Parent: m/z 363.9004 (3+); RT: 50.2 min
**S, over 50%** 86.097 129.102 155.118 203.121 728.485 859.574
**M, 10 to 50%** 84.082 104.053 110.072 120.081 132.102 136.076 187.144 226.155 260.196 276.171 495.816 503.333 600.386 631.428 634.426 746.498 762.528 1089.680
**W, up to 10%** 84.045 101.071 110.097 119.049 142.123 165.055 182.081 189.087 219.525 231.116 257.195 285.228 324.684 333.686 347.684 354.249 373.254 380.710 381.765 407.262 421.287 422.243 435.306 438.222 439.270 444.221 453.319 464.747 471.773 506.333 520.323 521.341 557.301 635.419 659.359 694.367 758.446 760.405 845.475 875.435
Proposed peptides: {"VMPKKVFKI": "very high, 99%"}
Modified residues: none
Cleavages seen: 8 of 8
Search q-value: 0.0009
Taxon: Homo sapiens
Stretches of unproven order: none
Peak assignments:
* 132.102 = y1
* 260.196 = y2
* 407.262 = y3
* 506.333 = y4
* 634.426 = y5
* 762.528 = y6
* 381.765 = y6 2+
* 859.574 = y7
* 495.816 = y8 2+
* 231.116 = b2
* 373.254 = y6-NH3 2+
* 203.121 = a2
* 1089.680 = p
* 354.249 = internal PKK
* 453.319 = internal PKKV
* 503.333 = internal KKVF
* 600.386 = internal PKKVF
* 728.485 = internal PKKVFK
* 84.082 = Imm-K-NH3
* 86.097 = Imm-L/I
* 104.053 = Imm-M
* 120.081 = Imm-F

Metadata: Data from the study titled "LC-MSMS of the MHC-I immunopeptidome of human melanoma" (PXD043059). Taxon: Homo sapiens. The sample: extract: MHC class I immunoprecipitated peptides. Sample preparation did not include digestion with a protease. Data were collected on orbitrap.